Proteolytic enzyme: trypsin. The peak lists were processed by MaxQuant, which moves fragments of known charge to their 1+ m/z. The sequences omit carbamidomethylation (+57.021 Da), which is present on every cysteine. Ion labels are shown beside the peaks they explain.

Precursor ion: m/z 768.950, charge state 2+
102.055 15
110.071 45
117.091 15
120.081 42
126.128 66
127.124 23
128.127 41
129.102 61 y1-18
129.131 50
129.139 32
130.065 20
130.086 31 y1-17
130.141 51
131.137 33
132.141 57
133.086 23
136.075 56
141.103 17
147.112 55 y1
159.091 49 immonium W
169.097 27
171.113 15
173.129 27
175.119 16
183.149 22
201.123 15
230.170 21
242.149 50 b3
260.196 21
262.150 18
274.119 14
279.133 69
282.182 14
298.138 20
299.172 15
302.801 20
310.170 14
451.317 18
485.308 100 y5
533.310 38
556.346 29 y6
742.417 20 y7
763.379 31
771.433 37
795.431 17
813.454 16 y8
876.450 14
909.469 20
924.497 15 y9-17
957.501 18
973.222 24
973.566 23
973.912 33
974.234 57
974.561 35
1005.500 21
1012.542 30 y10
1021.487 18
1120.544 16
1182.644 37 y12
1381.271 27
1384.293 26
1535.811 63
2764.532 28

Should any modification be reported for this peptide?
None to report.

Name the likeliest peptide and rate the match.
AGLIGLAQAWAPALGK (0.95)

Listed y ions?
y1, y5, y6, y7, y8, y10 and y12.

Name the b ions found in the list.
b3.

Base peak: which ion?
The ion at m/z 485.308 is y5, corresponding to the last 5 residues (PALGK), charge 1+.